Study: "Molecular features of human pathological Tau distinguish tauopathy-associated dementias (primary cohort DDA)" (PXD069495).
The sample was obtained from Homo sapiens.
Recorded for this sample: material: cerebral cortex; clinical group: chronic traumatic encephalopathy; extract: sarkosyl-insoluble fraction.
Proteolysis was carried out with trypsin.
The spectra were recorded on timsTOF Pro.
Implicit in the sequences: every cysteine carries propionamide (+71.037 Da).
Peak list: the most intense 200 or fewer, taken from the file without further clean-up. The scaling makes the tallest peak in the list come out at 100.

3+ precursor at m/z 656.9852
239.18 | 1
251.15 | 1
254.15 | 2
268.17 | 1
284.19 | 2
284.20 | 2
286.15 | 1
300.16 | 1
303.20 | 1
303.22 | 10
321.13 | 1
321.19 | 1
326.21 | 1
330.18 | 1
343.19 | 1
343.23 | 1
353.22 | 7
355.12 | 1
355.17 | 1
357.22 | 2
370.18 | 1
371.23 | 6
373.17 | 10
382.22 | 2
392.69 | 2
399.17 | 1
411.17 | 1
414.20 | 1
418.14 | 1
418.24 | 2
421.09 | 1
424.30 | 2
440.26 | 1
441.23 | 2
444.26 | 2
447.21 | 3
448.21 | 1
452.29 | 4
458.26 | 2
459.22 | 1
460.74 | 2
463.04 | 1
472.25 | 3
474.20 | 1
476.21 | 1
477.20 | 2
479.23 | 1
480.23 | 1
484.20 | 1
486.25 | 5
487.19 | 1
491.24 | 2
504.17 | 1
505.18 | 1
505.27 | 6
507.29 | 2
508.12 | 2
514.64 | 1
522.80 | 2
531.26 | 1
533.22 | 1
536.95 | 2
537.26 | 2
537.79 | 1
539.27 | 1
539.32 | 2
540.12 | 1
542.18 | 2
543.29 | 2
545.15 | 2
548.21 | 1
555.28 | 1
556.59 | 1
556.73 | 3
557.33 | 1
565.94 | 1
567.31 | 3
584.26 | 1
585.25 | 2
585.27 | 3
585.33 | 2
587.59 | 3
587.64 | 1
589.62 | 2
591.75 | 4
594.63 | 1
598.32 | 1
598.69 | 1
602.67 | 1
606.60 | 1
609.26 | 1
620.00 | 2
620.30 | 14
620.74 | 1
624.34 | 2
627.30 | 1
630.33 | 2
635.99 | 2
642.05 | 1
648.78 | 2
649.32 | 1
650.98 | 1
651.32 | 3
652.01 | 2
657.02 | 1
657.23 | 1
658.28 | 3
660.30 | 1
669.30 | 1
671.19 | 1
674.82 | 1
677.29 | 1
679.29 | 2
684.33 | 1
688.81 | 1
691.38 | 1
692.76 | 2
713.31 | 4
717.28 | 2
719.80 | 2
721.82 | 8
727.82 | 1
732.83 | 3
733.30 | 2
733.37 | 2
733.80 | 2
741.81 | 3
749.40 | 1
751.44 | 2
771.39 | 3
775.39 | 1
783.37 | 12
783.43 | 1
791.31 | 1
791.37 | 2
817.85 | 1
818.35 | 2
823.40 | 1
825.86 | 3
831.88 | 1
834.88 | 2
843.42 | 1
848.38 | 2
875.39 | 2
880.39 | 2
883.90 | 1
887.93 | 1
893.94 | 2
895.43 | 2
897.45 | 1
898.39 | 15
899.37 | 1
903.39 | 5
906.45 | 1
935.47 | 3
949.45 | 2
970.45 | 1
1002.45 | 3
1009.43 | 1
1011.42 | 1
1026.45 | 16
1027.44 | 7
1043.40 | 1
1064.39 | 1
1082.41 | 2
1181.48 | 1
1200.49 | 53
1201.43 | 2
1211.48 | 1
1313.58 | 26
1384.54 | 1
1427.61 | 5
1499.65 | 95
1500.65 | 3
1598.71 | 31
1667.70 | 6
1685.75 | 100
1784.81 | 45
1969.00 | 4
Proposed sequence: ALVSVGEICQDYDSDKR
Estimated confidence: 99%
Precursor mass error: +4.0 ppm | From protein: Copine-7 (CPNE7, Q9UBL6) | Neutral mass: 1967.934 Da
Peak annotations:
1685.75 → y14
1499.65 → y12
1200.49 → y9
1784.81 → y15
1598.71 → y13
1313.58 → y10
1026.45 → y8
898.39 → y7
620.30 → y5
783.37 → y6
303.22 → y2
373.17 → int(SVGE)
721.82 → y11^2+
353.22 → b4-18
1667.70 → y14-18
371.23 → b4
505.27 → y4
591.75 → y9-18^2+
452.29 → b5-18
713.31 → y11-17^2+
1500.65 → y12 13C
741.81 → y12-17^2+
651.32 → parent-17^3+
751.44 → b8-18
418.24 → y3
834.88 → y14-17^2+
949.45 → y16^2+
284.20 → b3
648.78 → y10-17^2+
880.39 → y7-18
474.20 → int(GEIC)
1009.43 → y8-17
883.90 → y15-18^2+
650.98 → parent-18^3+
343.23 → a4
418.14 → int(CQD)